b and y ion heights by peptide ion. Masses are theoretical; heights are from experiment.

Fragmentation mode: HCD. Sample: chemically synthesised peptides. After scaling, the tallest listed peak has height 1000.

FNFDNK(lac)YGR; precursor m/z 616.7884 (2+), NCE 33
1085.501 ... 272 = y8
971.458 ... 1000 = y7
824.390 ... 589 = y6
709.363 ... 627 = y5
595.320 ... 226 = y4
486.233 ... 30 = y7²⁺
409.187 ... 46 = b3
395.204 ... 390 = y3
262.119 ... 478 = b2
232.140 ... 223 = y2
175.119 ... 625 = y1

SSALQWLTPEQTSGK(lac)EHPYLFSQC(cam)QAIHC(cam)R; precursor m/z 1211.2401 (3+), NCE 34
1025.497 ... 231 = b18²⁺
984.515 ... 985 = b9
786.414 ... 255 = b7
673.330 ... 260 = b6
487.251 ... 186 = b5
359.193 ... 700 = b4
246.108 ... 1000 = b3
175.119 ... 672 = y1

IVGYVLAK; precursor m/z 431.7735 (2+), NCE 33
749.456 ... 386 = y7
650.387 ... 1000 = y6
593.366 ... 61 = y5
532.313 ... 69 = b5
433.245 ... 264 = b4
430.302 ... 167 = y4
331.234 ... 621 = y3
270.181 ... 61 = b3
218.150 ... 513 = y2
213.160 ... 230 = b2
147.113 ... 333 = y1